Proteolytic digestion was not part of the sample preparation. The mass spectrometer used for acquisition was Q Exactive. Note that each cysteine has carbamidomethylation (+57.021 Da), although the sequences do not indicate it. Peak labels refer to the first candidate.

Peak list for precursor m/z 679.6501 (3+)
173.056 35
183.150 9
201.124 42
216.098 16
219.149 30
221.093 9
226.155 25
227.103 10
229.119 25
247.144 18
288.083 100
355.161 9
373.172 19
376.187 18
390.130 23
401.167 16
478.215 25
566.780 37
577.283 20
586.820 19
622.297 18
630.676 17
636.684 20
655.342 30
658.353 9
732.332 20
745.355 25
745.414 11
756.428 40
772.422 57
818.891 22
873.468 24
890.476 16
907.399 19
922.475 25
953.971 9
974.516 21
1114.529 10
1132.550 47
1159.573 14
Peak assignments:
- b2, 173.06
- b3, 288.08
- a4, 373.17
- int DLF, 376.19
- b4, 401.17
- y4, 478.22
- y10(2+), 566.78
- y5, 577.28
- y11-H2O(2+), 622.30
- int PKTNDV, 655.34
- y13(2+), 745.36
- y14(2+), 818.89
- y8, 907.40
- y10-H2O, 1114.53
- y10, 1132.55
Peptide call: GDDLFVEEPKTNDVKDSE [very likely]
Calculated mass: 2035.9222 Da; Intensity explained: 46%; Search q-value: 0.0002; Protein: Transport and Golgi organization protein 1 homolog (Mia3, Q8BI84); Measured neutral mass: 2035.928 Da; Order not fixed by the main ion series: G1-D2, V6-E8, P9-K10, T11-D13, K15-E18